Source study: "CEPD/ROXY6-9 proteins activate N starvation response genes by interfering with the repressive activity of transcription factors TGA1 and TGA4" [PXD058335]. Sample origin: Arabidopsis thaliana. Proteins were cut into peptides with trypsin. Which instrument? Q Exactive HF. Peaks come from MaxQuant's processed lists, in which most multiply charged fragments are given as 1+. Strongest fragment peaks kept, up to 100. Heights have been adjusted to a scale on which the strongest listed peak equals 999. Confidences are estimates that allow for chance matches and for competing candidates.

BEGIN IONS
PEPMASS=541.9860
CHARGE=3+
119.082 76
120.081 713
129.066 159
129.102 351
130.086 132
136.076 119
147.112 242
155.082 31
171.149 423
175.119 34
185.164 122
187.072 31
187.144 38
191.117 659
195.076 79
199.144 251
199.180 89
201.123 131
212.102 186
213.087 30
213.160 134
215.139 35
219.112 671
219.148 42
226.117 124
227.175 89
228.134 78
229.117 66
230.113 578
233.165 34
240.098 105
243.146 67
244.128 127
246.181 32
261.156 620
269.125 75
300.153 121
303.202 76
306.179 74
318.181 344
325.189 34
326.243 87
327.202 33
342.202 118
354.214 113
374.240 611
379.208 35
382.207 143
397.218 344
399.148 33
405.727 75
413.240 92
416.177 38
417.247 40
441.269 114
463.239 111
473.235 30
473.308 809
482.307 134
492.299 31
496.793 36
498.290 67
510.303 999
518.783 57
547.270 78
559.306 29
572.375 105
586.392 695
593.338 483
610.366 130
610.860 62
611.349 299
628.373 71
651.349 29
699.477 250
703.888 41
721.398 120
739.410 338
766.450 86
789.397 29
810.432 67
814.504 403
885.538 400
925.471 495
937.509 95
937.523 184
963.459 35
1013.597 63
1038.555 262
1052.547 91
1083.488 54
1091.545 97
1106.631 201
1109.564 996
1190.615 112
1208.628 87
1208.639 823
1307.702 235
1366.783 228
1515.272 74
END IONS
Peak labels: 129.102 [y(1)-18], 130.086 [y(1)-17], 147.112 [y(1)], 155.082 [int(GP)], 185.164 [int(LV-28)], 187.072 [int(AD)], 187.144 [int(IT-28)], 199.180 [int(LL-28)], 201.123 [int(DL-28)], 212.102 [int(GGP)], 213.160 [int(LV)], 215.139 [int(IT)], 226.117 [b(3)-17], 227.175 [int(LL)], 228.134 [int(IN)], 229.117 [int(DL)], 230.113 [int(TQ)], 243.146 [b(3)], 244.128 [y(2)-17], 261.156 [y(2)], 269.125 [int(GGPG)], 300.153 [int(ADL)], 306.179 [b(7)^2+], 325.189 [int(GPGI)], 326.243 [int(LLV)], 327.202 [int(VIN)], 342.202 [int(DLL)], 374.240 [y(3)], 379.208 [b(5)-18], 397.218 [b(5)], 405.727 [b(9)^2+], 413.240 [int(ADLL)], 416.177 [int(TQAD)], 441.269 [int(DLLV)], 463.239 [b(10)^2+], 473.308 [y(4)], 482.307 [a(6)], 510.303 [b(6)], 586.392 [y(5)], 593.338 [b(7)-18], 611.349 [b(7)], 699.477 [y(6)], 721.398 [b(8)-18], 739.410 [b(8)], 814.504 [y(7)], 885.538 [y(8)], 925.471 [b(10)], 1013.597 [y(9)], 1038.555 [b(11)]
Matches:
- KGGPGITQADLLVINK (99%)
Mods: none | Chemical formula: C72H126N20O22 | Calculated mass: 1622.9356 Da | Error: +0.4 ppm | Share of listed intensity explained: 57% | Backbone bonds with an ion: 12 of 15 | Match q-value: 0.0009